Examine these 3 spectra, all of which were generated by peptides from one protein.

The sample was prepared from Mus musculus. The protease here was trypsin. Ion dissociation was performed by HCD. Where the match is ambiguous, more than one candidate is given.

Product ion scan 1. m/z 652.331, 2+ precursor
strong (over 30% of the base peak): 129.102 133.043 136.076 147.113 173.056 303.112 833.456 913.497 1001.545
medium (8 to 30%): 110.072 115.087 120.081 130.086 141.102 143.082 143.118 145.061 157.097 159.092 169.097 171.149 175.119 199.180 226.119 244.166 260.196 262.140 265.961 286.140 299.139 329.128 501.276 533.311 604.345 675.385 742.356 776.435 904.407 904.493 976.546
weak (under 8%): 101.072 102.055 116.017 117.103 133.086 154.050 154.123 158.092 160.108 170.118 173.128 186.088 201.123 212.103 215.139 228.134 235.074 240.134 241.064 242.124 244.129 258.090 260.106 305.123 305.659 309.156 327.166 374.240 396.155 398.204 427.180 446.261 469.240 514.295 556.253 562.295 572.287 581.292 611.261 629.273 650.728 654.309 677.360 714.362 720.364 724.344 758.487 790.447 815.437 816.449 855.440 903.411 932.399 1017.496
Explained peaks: y1 +K = 147.113, y2 +L = 260.196, y4 +C[Carbamidomethyl]L = 533.311, y5 +A = 604.345, y6 +A = 675.385, y7 +T = 776.435, y8 +G = 833.456, y9 +A = 904.493, y10 +P = 1001.545, y10 2+ = 501.276, y11 2+ +C[Carbamidomethyl] = 581.292, b1 +[Carbamyl]-V = 143.082, b2 +C[Carbamidomethyl] = 303.112, b6 = 629.273, y1-H2O = 129.102, y1-NH3 = 130.086, y8-H2O = 815.437, y11-H2O 2+ = 572.287, b6-H2O = 611.261, a1 = 115.087, int PAG = 226.119, int TAA = 244.129, int PAGT = 327.166, int C[Carbamidomethyl]PA = 329.128, int PAGTA = 398.204, int PAGTAA = 469.240, Imm-C(cam) = 133.043
Top hit: [Carbamyl]-VC[Carbamidomethyl]PAGTAAC[Carbamidomethyl]LLK (confidence 90%)

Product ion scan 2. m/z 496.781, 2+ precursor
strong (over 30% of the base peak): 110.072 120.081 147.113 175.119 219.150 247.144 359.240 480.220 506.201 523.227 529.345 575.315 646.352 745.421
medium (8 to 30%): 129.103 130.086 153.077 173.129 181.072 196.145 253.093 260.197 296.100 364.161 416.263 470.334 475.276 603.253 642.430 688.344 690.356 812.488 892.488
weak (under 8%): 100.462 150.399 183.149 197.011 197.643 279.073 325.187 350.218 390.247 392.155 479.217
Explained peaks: y1 +K = 147.113, y2 +I = 260.197, y4 +PL = 470.334, y7 +DLN = 812.488, b1 +[Carbamyl]-H = 181.072, b2 +D = 296.100, b4 +LN = 523.227, y1-H2O = 129.103, y1-NH3 = 130.086, b4-NH3 = 506.201, b5-NH3 = 603.253, a1 = 153.077, int LNP = 325.187, Imm-H = 110.072
Top hit: [Carbamyl]-HDLNPLIK (confidence 85%)

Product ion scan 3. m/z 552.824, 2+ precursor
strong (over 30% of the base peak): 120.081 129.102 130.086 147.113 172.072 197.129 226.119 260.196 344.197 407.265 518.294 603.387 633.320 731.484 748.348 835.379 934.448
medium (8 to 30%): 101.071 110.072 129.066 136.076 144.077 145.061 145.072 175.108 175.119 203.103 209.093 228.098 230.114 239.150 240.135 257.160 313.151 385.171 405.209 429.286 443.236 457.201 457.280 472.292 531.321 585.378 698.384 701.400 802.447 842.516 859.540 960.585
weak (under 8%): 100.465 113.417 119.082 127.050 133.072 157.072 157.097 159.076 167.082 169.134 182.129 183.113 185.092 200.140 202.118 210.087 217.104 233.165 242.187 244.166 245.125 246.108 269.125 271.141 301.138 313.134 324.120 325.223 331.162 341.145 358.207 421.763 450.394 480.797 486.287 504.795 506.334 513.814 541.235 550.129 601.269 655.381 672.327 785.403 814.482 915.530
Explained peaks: y1 +K = 147.113, y2 +L = 260.196, y3 +F = 407.265, y4 +V = 506.334, y5 +P = 603.387, y6 +K = 731.484, y7 +Q = 859.540, y8 +T = 960.585, y8 2+ = 480.797, b1 +[Carbamyl]-T = 145.061, b2 +T = 246.108, b6 = 698.384, y1-H2O = 129.102, y1-NH3 = 130.086, y2-H2O = 242.187, y7-NH3 = 842.516, y7-NH3 2+ = 421.763, b2-H2O = 228.098, int KPV = 325.223, int PVF = 344.197, int TQK = 358.207, int PVFL = 457.280, int KPVF = 472.292, Imm-Q = 101.071, Imm-F = 120.081
Top hit: [Carbamyl]-TTQKPVFLK (confidence 90%)

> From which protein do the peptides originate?
Cation-independent mannose-6-phosphate receptor (Igf2r, Q07113).